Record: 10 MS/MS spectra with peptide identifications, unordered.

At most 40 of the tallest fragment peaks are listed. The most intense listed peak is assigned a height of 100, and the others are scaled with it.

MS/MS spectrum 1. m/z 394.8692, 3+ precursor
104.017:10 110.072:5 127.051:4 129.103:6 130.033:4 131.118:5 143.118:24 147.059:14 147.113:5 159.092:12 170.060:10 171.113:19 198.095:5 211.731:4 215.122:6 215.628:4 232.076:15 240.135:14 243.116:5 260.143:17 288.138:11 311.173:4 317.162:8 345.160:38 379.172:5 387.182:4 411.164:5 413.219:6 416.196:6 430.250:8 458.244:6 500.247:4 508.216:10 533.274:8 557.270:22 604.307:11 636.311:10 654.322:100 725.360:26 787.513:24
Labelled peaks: 147.11 is y1 +K, 413.22 is y3 +HE, 500.25 is y4 +S, 557.27 is y5 +G, 654.32 is y6 +P, 725.36 is y7 +A, 288.14 is b2 +LC[+71.0371], 345.16 is b3 +G, 458.24 is b4 +I, 129.10 is y1-H2O, 636.31 is y6-H2O, 260.14 is a2, 317.16 is a3, 430.25 is a4, 143.12 is internal-GI-CO, 171.11 is internal-GI, 232.08 is internal-C[+71.0371]G, 379.17 is internal-PGSH, 411.16 is internal-GSHE, 416.20 is internal-C[+71.0371]GIA, 508.22 is internal-PGSHE, 110.07 is Imm-H
Match: LC[+71.0371]GIAPGSHEK
Chance of being right: 90%
Neutral mass: 1181.586 Da

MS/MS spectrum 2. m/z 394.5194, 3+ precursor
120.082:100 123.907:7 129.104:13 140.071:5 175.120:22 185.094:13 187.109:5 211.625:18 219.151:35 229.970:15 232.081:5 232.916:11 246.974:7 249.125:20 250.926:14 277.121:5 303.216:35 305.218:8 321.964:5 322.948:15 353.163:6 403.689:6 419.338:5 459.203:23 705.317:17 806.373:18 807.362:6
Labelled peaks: 175.12 is y1 +R, 303.22 is y2 +K, 705.32 is y6, 353.16 is y6^2, 806.37 is y7 +T, 403.69 is y7^2, 459.20 is y8-H2O^2, 219.15 is a2, 249.13 is internal-FE-CO, 277.12 is internal-FE, 120.08 is Imm-F
Match: VFETGDDDKR
Chance of being right: 90%
Calculated monoisotopic mass: 1180.5360 Da
Mass error: +0.3 ppm
Neutral mass: 1180.536 Da

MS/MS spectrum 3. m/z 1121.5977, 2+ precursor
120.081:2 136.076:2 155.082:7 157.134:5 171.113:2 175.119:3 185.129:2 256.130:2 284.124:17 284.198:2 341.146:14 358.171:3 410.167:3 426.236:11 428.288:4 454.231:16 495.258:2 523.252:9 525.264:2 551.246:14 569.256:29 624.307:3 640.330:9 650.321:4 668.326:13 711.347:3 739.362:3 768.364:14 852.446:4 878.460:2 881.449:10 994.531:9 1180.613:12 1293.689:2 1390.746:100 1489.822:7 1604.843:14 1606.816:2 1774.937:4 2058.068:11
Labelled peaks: 175.12 is y1 +R, 624.31 is y6, 711.35 is y7 +S, 768.36 is y8 +G, 881.45 is y9 +L, 994.53 is y10 +L, 1180.61 is y11 +W, 1293.69 is y12 +I, 1390.75 is y13 +P, 1489.82 is y14 +V, 1604.84 is y15 +D, 1774.94 is y17 +GI, 2058.07 is y20 +PGE, 185.13 is b2 +AI, 525.26 is b6, 852.45 is b9 +IDV, 157.13 is a2, 155.08 is internal-PG, 171.11 is internal-GI, 284.12 is internal-PGE, 284.20 is internal-LLG, 341.15 is internal-PGEG, 454.23 is internal-PGEGI, 569.26 is internal-PGEGID, 120.08 is Imm-F
Match: AIPGEGIDVPIWLLGSSGFSAR
Chance of being right: 99%
Calculated monoisotopic mass: 2241.1794 Da
Mass error: +0.7 ppm
Neutral mass: 2241.181 Da

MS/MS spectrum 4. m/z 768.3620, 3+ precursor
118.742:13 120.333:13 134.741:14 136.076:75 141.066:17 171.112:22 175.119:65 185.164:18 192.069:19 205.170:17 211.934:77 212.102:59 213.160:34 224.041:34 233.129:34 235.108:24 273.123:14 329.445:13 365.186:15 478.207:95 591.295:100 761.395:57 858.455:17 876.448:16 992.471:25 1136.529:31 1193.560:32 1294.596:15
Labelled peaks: 175.12 is y1 +R, 478.21 is y4 +GMD, 591.30 is y5 +L, 761.40 is y7 +GI, 1136.53 is y10 +PYD, 1193.56 is y11 +G, 1294.60 is y12 +T, 141.07 is b2-H2O, 212.10 is b3-H2O, 171.11 is internal-GI, 235.11 is internal-AY, 136.08 is Imm-Y
Match: GTAYITDVGMTGPYDGILGMDR
Chance of being right: 90%
Calculated monoisotopic mass: 2302.0610 Da
Mass error: +1.4 ppm
Neutral mass: 2302.064 Da

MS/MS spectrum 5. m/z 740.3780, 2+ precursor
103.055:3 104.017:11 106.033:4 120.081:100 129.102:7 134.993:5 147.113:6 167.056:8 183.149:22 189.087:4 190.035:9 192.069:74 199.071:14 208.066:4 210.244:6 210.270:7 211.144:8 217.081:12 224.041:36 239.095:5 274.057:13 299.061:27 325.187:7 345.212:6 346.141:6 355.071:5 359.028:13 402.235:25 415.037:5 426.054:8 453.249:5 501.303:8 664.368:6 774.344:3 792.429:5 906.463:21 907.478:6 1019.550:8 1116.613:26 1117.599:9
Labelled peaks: 147.11 is y1 +K, 345.21 is y3 +PT, 402.24 is y4 +G, 501.30 is y5 +V, 664.37 is y6 +Y, 792.43 is y7 +Q, 906.46 is y8 +N, 1019.55 is y9 +L, 1116.61 is y10 +P, 217.08 is b2 +ES, 129.10 is y1-H2O, 199.07 is b2-H2O, 346.14 is b3-H2O, 189.09 is a2, 183.15 is internal-PL-CO, 211.14 is internal-PL, 325.19 is internal-PLN, 453.25 is internal-PLNQ, 120.08 is Imm-F
Match: ESFPLNQYVGPTK
Chance of being right: 99%
Calculated monoisotopic mass: 1478.7405 Da
Mass error: +0.6 ppm
Neutral mass: 1478.741 Da

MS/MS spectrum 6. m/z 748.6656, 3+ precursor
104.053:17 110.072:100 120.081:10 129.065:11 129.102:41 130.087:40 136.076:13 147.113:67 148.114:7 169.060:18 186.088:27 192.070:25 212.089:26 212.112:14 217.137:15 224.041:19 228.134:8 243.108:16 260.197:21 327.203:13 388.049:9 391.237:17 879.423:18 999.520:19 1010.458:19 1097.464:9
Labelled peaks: 147.11 is y1 +K, 260.20 is y2 +L, 391.24 is y3 +M, 879.42 is y8, 1010.46 is y9 +M, 186.09 is b2 +GQ, 243.11 is b3 +G, 1097.46 is b10, 129.10 is y1-H2O, 130.09 is y1-NH3, 169.06 is b2-NH3, 104.05 is Imm-M, 110.07 is Imm-H, 120.08 is Imm-F, 148.11 is y1 iso1
Match: GQGFQHEEPSHMNATSDMLK
Chance of being right: 90%
Calculated monoisotopic mass: 2242.9736 Da
Mass error: +0.6 ppm
Neutral mass: 2242.975 Da

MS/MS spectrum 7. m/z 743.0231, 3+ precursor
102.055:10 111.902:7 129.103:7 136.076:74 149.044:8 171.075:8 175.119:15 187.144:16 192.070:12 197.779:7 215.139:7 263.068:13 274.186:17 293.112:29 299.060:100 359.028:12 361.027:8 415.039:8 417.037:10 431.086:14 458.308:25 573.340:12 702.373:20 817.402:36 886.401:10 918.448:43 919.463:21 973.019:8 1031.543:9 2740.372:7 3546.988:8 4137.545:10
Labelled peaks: 175.12 is y1 +R, 274.19 is y2 +V, 458.31 is y4 +AL, 573.34 is y5 +D, 702.37 is y6 +E, 817.40 is y7 +D, 918.45 is y8 +T, 1031.54 is y9 +L, 886.40 is b10-H2O, 187.14 is internal-TI-CO, 215.14 is internal-TI, 293.11 is internal-YE, 102.06 is Imm-E, 136.08 is Imm-Y
Match: AGSSGQAMTIYELTDEDALVR
Chance of being right: 90%
Calculated monoisotopic mass: 2226.0474 Da
Mass error: +0.0 ppm
Neutral mass: 2226.047 Da

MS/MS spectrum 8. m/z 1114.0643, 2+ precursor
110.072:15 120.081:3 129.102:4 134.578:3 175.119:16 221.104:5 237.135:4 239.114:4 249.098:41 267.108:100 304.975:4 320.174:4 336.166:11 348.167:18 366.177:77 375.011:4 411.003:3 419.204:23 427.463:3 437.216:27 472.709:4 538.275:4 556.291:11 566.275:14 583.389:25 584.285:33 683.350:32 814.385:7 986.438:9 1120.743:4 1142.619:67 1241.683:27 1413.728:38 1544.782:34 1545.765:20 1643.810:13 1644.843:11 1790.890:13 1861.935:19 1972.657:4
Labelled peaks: 175.12 is y1 +R, 583.39 is y5, 1142.62 is y10, 1241.68 is y11 +V, 1413.73 is y13 +GD, 1544.78 is y14 +M, 1790.89 is y16 +FV, 1861.94 is y17 +A, 267.11 is b2 +EH, 366.18 is b3 +V, 437.22 is b4 +A, 584.29 is b5 +F, 683.35 is b6 +V, 814.39 is b7 +M, 986.44 is b9 +GD, 249.10 is b2-H2O, 348.17 is b3-H2O, 419.20 is b4-H2O, 566.28 is b5-H2O, 239.11 is a2, 556.29 is a5, 237.14 is internal-HV, 110.07 is Imm-H, 120.08 is Imm-F
Match: EHVAFVMGDVPFGEEPVLVR
Chance of being right: 99%
Calculated monoisotopic mass: 2226.1143 Da
Mass error: -0.1 ppm
Neutral mass: 2226.114 Da

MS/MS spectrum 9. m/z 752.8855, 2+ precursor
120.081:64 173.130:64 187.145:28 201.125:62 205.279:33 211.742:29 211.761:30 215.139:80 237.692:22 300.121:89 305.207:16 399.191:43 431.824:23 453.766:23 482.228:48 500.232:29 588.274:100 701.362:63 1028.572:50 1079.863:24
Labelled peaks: 588.27 is y5, 701.36 is y6 +I, 201.13 is b2 +SI, 173.13 is a2, 120.08 is Imm-F
Match: SIFEDLVIPNSDR
Chance of being right: 90%
Calculated monoisotopic mass: 1503.7569 Da
Mass error: -0.3 ppm
Neutral mass: 1503.756 Da

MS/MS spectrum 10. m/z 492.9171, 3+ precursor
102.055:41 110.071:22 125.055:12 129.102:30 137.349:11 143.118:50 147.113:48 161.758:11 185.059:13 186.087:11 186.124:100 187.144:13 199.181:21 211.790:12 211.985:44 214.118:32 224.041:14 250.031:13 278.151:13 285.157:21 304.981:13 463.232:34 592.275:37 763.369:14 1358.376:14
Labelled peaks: 147.11 is y1 +K, 278.15 is y2 +M, 463.23 is y4 +GQ, 592.28 is y5 +E, 214.12 is b2 +NV, 285.16 is b3 +A, 129.10 is y1-H2O, 186.12 is a2, 186.09 is internal-GQ, 102.06 is Imm-E
Match: NVASTLEGLEGQMK
Chance of being right: 90%
Calculated monoisotopic mass: 1475.7290 Da
Mass error: +0.3 ppm
Neutral mass: 1475.729 Da

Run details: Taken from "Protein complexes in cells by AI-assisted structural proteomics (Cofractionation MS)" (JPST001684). This sample is of Bacillus subtilis subsp. subtilis str. 168 origin. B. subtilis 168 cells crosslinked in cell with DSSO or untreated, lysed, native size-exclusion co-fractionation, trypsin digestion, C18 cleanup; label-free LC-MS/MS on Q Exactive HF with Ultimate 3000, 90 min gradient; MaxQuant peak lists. Cleavage enzyme: trypsin.